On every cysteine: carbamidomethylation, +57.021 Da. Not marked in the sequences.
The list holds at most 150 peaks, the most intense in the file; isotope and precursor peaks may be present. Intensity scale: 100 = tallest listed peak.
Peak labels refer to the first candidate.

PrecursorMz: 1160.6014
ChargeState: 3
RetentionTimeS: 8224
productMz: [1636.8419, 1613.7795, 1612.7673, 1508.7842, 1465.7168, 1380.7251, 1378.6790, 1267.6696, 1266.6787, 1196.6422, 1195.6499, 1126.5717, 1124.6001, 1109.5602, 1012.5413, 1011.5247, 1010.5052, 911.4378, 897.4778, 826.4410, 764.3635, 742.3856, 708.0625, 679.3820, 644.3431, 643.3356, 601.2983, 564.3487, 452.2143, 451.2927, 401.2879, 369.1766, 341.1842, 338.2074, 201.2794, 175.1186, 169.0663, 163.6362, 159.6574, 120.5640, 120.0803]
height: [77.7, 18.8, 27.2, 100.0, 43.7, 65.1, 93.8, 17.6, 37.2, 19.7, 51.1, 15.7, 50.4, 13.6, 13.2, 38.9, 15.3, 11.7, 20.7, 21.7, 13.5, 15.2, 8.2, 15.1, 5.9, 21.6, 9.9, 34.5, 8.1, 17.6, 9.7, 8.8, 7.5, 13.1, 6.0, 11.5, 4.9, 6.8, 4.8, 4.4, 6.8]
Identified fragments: 175.1186 y1 +R, 601.2983 y6, 764.3635 y7 +Y, 911.4378 y8 +F, 1010.5052 y9 +V, 1109.5602 y10 +V, 1378.6790 y13 +PGD, 1465.7168 y14 +S, 1612.7673 y15 +F, 1011.5247 y19-H2O++, 1636.8419 b17-NH3, 369.1766 internal PGDV, 120.0803 Imm-F, 1613.7795 y15 isotope
Assignment: VLGFDAIGTVEAIGPNVTLFSPGDVVFYAGSPNR
Probability correct: 90%
Formula: C160H243N39O48; Intensity explained: 40%; Bonds covered: 9 of 33; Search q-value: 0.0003; From protein: Zinc-type alcohol dehydrogenase-like protein (NCTC7878_01083, A0A166K7I5); Protein positions: 60-93; Taxon: Staphylococcus aureus; Measured neutral mass: 3478.782 Da; Order not fixed by the main ion series: V1-L19, P22-D24, A29-N33

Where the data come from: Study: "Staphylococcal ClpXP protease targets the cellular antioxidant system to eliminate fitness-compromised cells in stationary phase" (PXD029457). Species: Staphylococcus aureus. The enzyme used for digestion was trypsin. Instrument for these spectra: Orbitrap Fusion Lumos.